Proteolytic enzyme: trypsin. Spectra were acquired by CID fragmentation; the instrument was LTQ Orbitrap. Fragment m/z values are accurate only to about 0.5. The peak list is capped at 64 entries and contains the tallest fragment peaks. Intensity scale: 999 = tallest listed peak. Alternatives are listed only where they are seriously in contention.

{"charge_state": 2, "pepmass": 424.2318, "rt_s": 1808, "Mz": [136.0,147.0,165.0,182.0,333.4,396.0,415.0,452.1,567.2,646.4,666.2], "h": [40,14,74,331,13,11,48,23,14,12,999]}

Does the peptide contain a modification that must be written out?
None to report.

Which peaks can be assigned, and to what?
136.0 immonium Y
165.0 y1-NH3
182.0 y1
396.0 y3
415.0 prec-H2O^2
452.1 b4
567.2 b5
666.2 b6

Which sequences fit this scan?
* LPIQDVY - very likely, 95%